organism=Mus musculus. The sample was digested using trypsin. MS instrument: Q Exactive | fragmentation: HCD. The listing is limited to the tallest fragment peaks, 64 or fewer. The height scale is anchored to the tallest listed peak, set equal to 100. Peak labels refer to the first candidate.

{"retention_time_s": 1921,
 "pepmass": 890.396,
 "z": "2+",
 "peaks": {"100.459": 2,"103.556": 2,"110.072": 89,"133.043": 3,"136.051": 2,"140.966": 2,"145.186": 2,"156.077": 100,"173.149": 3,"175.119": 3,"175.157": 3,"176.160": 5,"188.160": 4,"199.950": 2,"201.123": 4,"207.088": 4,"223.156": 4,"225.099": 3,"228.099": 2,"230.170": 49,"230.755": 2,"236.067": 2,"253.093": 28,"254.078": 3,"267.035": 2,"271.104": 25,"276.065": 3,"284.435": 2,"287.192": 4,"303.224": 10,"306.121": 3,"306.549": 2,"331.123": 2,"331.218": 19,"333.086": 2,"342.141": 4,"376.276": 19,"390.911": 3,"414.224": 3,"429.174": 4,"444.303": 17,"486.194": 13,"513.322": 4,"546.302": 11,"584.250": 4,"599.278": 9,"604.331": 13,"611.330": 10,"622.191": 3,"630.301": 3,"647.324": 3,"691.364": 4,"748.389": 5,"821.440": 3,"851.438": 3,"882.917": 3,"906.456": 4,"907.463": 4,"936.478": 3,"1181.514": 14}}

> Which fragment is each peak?
H immonium (110.072), C(cam) immonium (133.043), y1 (156.077), intact tag (230.170), y2-H2O (253.093), y2 (271.104), internal C[Carbamidomethyl]D (276.065), a1 (303.224), internal GSAD (331.123), b1 (331.218), internal GC[Carbamidomethyl]D (333.086), y3 (342.141), y4 (429.174), b2 (444.303), y5 (486.194), y6 (599.278), b3 (604.331), b4 (691.364), b5 (748.389), b7 (906.456), b7 13C (907.463), b9 (1181.514)

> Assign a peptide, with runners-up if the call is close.
[TMT6plex]-TLC[Carbamidomethyl]SGTGC[Carbamidomethyl]DLGSADH
Match confidence: secure
Other possibilities: none

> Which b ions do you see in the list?
b1, b2, b3, b4, b5, b7 and b9.

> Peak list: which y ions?
y1, y2, y3, y4, y5 and y6.

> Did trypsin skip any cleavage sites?
None present.